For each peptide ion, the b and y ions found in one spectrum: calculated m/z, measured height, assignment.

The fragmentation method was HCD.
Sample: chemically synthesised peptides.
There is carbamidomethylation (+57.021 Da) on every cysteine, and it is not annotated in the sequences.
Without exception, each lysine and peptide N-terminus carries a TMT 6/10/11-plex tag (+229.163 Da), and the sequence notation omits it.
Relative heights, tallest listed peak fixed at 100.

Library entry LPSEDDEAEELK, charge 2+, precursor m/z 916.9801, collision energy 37
343.25 100 b1
376.28 44 y1
440.31 3 b2
489.36 34 y2
527.34 4 b3
618.40 26 y3
656.38 5 b4
745.86 6 y11^2
747.45 18 y4
771.41 15 b5
818.48 20 y5
886.44 18 b6
947.52 22 y6
1015.48 9 b7
1062.55 17 y7
1086.52 6 b8
1177.58 8 y8
1215.56 9 b9
1306.62 4 y9
1344.60 12 b10
1393.65 6 y10
1457.68 5 b11
1490.71 58 y11

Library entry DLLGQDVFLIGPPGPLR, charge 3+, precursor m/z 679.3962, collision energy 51
175.12 24 y1
270.17 2 y5^2
288.20 2 y2
345.20 62 b1
385.26 5 y3
442.28 9 y4
458.28 72 b2
539.33 21 y5
571.37 64 b3
628.39 25 b4
636.38 16 y6
693.40 28 y7
756.45 12 b5
806.49 10 y8
871.47 100 b6
919.57 6 y9
970.54 8 b7
1066.64 4 y10

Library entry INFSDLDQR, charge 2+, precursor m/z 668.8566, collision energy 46
175.12 36 y1
303.18 100 y2
343.25 19 b1
418.20 2 y3
457.30 26 b2
531.29 9 y4
604.37 6 b3
691.40 4 b4
806.42 21 b5
880.42 1 y7
994.46 1 y8
1034.54 2 b7

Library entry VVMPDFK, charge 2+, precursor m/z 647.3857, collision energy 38
329.24 84 b1
368.22 5 y4^2
376.28 23 y1
428.31 87 b2
523.34 97 y2
559.35 67 b3
638.37 14 y3
656.40 2 b4
735.42 100 y4
771.43 37 b5
866.46 39 y5
918.50 4 b6
965.53 35 y6